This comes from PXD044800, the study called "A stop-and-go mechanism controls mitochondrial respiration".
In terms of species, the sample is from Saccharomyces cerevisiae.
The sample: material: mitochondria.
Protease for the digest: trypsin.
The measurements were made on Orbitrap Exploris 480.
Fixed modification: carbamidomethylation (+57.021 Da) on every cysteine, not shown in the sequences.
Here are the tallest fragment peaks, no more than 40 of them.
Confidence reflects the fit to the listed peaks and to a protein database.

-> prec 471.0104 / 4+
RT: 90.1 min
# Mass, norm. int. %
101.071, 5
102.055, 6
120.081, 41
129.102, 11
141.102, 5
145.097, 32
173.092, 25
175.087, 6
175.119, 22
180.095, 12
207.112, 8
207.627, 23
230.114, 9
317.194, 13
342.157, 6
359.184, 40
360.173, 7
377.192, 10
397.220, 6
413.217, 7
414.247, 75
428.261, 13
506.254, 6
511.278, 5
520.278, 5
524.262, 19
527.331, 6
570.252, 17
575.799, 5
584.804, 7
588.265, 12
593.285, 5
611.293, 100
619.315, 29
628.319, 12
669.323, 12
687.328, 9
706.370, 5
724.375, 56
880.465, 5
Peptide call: TAFKPHE[Methyl]LTESVLPAAR (leaning) or TAFK[Methyl]PHELTESVLPAAR (doubtful) or TAFKPHELTE[Methyl]SVLPAAR (doubtful)
Ion assignments, taking the likeliest candidate: y4 at 414.247, imm. F at 120.081, a2 at 145.097, b11-H2O++ at 619.315, b2 at 173.092, y4++ at 207.627, y1 at 175.119, y3 at 317.194, b11++ at 628.319, b10++ at 584.804, b7++ at 413.217, imm. E at 102.055, y4-NH3 at 397.220, y5 at 527.331, b10-H2O++ at 575.799, b9++ at 520.278, b9-H2O++ at 511.278